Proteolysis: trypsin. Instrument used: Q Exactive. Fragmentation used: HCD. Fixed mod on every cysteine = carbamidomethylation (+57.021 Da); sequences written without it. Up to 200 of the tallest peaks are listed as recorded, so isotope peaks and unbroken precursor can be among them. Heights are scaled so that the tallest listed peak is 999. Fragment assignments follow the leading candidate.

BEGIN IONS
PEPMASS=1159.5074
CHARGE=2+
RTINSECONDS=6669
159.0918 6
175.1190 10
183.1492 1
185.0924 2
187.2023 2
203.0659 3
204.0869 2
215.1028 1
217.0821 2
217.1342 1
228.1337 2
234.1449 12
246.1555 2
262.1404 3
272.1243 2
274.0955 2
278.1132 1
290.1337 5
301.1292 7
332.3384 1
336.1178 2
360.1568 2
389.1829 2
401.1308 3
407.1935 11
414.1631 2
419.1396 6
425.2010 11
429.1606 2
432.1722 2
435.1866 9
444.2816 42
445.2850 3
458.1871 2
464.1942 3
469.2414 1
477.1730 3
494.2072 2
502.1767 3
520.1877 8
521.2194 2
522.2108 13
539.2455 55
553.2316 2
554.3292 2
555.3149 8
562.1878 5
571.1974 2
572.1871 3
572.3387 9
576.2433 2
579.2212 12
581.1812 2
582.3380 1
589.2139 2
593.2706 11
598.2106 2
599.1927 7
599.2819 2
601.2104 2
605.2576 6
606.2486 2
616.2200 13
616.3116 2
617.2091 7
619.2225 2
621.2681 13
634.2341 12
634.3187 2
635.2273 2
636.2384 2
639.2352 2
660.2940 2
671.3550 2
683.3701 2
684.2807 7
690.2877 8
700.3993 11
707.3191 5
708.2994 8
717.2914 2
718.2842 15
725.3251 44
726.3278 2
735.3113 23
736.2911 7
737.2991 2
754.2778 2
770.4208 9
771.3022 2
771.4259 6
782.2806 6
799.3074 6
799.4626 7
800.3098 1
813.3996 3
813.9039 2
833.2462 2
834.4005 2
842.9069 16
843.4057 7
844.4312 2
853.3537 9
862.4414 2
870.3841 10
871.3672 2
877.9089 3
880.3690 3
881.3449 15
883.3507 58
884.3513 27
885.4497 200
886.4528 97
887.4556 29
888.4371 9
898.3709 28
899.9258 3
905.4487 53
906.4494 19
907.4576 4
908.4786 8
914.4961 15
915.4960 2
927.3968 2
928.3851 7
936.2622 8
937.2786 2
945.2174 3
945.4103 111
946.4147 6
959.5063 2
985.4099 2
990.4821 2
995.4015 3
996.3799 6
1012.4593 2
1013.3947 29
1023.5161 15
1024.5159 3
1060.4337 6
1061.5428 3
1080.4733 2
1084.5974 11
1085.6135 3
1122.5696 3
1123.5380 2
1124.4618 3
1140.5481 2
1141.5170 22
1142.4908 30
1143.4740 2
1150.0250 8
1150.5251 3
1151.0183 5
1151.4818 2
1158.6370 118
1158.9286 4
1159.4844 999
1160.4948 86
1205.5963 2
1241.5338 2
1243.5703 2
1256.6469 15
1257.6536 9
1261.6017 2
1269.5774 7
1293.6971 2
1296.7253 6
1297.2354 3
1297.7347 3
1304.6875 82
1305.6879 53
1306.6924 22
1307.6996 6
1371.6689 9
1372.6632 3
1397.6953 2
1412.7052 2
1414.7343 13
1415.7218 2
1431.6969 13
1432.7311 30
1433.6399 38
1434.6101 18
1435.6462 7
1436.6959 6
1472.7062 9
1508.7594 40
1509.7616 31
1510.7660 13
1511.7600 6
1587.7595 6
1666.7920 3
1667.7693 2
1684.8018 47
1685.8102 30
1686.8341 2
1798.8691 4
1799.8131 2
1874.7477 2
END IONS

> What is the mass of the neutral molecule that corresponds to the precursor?
First m/z − 1.00728, then × 2: 2317.000 Da.

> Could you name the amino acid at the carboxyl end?
K = lysine.

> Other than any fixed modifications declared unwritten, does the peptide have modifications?
No, nothing to report.

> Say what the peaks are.
1684.8018 y16; 444.2816 y4; 1685.8102 y16 isotope; 842.9069 y16 2+; 1256.6469 y12; 914.4961 y8; 616.2200 b6-H2O; 634.2341 b6; 234.1449 y2; 1084.5974 y10; 700.3993 y6; 1472.7062 y14; 572.3387 y5; 1257.6536 y12 isotope; 1371.6689 y13; 555.3149 y5-NH3; 520.1877 b5; 617.2091 b6-NH3; 799.4626 y7; 843.4057 y16 2+ isotope; 1587.7595 y15; 419.1396 b4; 203.0659 b2; 445.2850 y4 isotope; 401.1308 b4-H2O; 1372.6632 y13 isotope; 1666.7920 y16-H2O; 502.1767 b5-H2O; 899.9258 y17 2+; 915.4960 y8 isotope; 683.3701 y6-NH3; 1667.7693 y16-NH3; 1874.7477 b18; 554.3292 y5-H2O; 834.4005 y16-NH3 2+

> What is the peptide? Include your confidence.
SDTDTNPDTDGDGIDVQQPISK
Estimated confidence: 90%

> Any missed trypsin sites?
Missed sites: 0.

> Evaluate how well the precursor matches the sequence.
Expected m/z 1159.5170; deviation -8.2 ppm.

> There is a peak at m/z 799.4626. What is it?
The ion at m/z 799.4626 is y7, corresponding to the last 7 residues (VQQPISK), charge 1+.

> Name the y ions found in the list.
y2, y4, y5, y6, y7, y8, y10, y12, y13, y14, y15, y16 and y17.